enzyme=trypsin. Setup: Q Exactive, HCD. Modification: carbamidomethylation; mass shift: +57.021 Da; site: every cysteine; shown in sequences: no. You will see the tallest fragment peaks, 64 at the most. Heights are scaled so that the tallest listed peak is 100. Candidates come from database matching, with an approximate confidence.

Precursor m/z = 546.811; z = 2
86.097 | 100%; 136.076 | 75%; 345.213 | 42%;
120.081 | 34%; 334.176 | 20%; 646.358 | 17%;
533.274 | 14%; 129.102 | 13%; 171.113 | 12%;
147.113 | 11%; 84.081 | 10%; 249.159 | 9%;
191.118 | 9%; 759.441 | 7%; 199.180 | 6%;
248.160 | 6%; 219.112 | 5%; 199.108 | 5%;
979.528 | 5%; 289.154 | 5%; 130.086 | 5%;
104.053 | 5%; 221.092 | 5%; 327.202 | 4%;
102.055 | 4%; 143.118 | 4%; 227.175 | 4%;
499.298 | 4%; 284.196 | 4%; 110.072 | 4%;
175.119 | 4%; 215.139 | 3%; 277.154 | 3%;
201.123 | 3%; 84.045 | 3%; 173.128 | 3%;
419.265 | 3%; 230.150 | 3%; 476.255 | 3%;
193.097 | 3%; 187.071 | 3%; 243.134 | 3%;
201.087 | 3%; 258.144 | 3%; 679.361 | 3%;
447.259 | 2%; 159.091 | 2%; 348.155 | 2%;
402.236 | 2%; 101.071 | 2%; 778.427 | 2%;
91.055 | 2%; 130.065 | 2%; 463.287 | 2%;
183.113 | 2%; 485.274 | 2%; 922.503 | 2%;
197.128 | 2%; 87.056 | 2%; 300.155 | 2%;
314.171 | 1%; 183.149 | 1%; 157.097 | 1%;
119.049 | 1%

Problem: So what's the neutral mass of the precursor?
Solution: Neutral mass: 1091.607 Da; formula: (m/z − 1.00728) × 2.

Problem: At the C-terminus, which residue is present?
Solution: Residue: lysine (K).

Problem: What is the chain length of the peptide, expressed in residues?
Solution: 10 residues in total.

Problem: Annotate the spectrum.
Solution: imm. K-17 at 84.081, imm. L/I at 86.097, imm. M at 104.053, y1-18 at 129.102, y1-17 at 130.086, imm. Y at 136.076, a2 at 143.118, y1 at 147.113, b2 at 171.113, internal-GY-28 at 193.097, internal-PT at 199.108, internal-LL-28 at 199.180, internal-GY at 221.092, internal-LL at 227.175, y2-18 at 230.150, y2 at 248.160, internal-YL-28 at 249.159, internal-YL at 277.154, internal-LLG at 284.196, y3-18 at 327.202, b3 at 334.176, y3 at 345.213, a4 at 419.265, b4 at 447.259, y4 at 476.255, y5 at 533.274, y6 at 646.358, y7 at 759.441, y8 at 922.503, y9 at 979.528

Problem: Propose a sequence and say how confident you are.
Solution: IGYLLGMPTK (prob. 0.99)

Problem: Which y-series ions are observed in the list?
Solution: y1, y2, y3, y4, y5, y6, y7, y8 and y9.

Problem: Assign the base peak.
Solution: Assignment for m/z 86.097: imm. L/I, i.e. the immonium ion of leucine or isoleucine.

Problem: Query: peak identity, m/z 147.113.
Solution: m/z 147.113 is due to y1, that is, the last residue (K), charge 1+.

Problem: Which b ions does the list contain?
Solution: b2, b3 and b4.